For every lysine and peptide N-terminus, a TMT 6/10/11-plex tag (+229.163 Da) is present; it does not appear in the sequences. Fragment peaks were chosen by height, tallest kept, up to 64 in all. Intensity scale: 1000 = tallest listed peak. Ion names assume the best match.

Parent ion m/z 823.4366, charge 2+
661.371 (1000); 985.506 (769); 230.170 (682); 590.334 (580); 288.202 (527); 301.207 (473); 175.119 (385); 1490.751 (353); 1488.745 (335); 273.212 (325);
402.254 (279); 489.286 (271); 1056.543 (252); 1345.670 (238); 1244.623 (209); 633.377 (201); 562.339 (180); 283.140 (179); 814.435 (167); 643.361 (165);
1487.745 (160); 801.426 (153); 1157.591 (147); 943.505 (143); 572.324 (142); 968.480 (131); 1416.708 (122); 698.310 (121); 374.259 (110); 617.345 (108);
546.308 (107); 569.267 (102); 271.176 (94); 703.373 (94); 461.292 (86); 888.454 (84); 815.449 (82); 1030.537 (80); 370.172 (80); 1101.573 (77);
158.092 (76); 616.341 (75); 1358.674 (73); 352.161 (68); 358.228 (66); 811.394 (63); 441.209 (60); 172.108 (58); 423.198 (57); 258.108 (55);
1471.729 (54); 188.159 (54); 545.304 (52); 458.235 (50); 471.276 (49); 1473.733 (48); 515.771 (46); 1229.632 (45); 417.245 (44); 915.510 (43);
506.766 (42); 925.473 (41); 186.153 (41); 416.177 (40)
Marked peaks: y1 175.119, y2 288.202, y3 417.245, y4 545.304, y5 616.341, y6 703.373, y8 888.454, y9 985.506, y10 1056.543, y11 1157.591, y12 1244.623, y13 1345.670, b1 301.207, b2 402.254, b3 489.286, b4 590.334, b5 661.371, b7 815.449, b8 943.505, b9 1030.537, b10 1101.573, b11 1229.632, b12 1358.674, y1-NH3 158.092, y2-NH3 271.176, y9-NH3 968.480, b3-H2O 471.276, b4-H2O 572.324, b5-H2O 643.361, a1 273.212, a2 374.259, a3 461.292, a4 562.339, a5 633.377, a8 915.510, prec-H2O^2+ 814.435, int(QE) 258.108, int(PGQ) 283.140, int(PGQS) 370.172, int(SAQE) 416.177, int(PGQSA) 441.209, int(PGQSAQ) 569.267, cleaved tag 230.170
Proposed peptide: ATSTAPGQSAQEIR - secure, 99%
Mods: only the fixed ones | Chemical formula: C65[13C]4H117N20[15N]O25 | Explained intensity: 81% | Bonds covered: 13 of 13 | Measured neutral mass: 1644.859 Da | Stretches of unproven order: none

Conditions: Sample from Drosophila melanogaster. The proteins were cleaved with trypsin. Recorded with HCD fragmentation (instrument: Orbitrap Fusion).